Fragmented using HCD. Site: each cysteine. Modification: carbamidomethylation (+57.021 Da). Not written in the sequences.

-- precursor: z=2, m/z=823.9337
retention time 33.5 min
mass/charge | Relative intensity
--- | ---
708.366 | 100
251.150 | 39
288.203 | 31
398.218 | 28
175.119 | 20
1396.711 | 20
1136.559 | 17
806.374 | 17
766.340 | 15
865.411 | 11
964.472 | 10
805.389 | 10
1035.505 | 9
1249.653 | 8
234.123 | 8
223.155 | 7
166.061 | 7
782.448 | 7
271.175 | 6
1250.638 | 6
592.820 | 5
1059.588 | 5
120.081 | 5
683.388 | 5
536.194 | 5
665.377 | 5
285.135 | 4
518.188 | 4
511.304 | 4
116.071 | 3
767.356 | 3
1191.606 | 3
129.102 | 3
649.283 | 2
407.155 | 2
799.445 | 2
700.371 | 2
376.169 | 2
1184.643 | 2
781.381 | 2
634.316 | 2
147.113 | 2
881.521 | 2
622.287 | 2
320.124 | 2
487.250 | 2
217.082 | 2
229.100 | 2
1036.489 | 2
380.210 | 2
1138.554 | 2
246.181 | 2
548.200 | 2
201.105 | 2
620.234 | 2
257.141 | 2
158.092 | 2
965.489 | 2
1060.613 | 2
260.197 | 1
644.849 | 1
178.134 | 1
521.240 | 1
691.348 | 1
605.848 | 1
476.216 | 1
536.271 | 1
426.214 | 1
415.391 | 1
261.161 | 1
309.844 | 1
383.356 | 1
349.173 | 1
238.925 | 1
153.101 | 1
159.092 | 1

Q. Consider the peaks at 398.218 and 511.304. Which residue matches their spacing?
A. The gap comes to 113.086. The residue that fits is leucine or isoleucine (L/I), residue mass 113.084.

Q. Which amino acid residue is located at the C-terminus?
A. The residue is lysine (K).

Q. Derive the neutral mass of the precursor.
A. 1645.853 Da, where the mass equals 2 times (m/z − 1.00728).

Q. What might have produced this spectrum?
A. LHFLTAVVGSTCDVK
Chance of being right: 99%
Also possible: none

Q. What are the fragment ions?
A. 120.08 [immonium F], 129.10 [y1-H2O], 147.11 [y1], 223.16 [a2], 246.18 [y2], 251.15 [b2], 257.14 [int. HF-CO], 261.16 [int. FL], 285.14 [int. HF], 380.21 [b3-H2O], 398.22 [b3], 511.30 [b4], 521.24 [y4], 622.29 [y5], 665.38 [b6-H2O], 683.39 [b6], 766.34 [y7], 782.45 [b7], 865.41 [y8], 881.52 [b8], 964.47 [y9], 1035.51 [y10], 1136.56 [y11], 1249.65 [y12], 1396.71 [y13]

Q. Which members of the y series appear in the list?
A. y1, y2, y4, y5, y7, y8, y9, y10, y11, y12 and y13.

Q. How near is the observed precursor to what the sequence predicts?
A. Expected m/z 823.9322; deviation +1.9 ppm.